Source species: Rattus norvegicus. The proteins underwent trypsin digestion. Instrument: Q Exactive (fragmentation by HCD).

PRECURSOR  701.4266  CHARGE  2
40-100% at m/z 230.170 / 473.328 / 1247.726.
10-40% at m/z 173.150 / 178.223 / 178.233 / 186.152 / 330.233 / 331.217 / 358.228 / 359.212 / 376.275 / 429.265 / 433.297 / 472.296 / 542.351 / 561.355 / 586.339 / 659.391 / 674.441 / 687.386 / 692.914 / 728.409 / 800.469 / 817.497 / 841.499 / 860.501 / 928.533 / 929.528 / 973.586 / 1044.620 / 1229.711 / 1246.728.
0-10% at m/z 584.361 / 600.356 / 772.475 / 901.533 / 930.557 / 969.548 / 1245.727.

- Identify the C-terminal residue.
  Residue: lysine (K).

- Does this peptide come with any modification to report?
  Yes. Present: a TMT 6/10/11-plex tag on the N-terminus and a TMT 6/10/11-plex tag on K9.

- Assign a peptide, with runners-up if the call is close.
  [TMT6plex]-QALGELQGK[TMT6plex] (very high)

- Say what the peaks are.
  376.275: y1, 433.297: y2, 561.355: y3, 674.441: y4, 860.501: y6, 973.586: y7, 1044.620: y8, 358.228: b1, 429.265: b2, 542.351: b3, 728.409: b5, 841.499: b6, 969.548: b7, 330.233: a1, 692.914: precursor-NH3(2+), 230.170: tag ion
Looks chimeric with: [TMT6plex]-ELNTLQPK[TMT6plex] (2+, m/z 700.93): 472.296: b2, 473.328: y2, 586.339: b3, 687.386: b4, 800.469: b5, 928.533: b6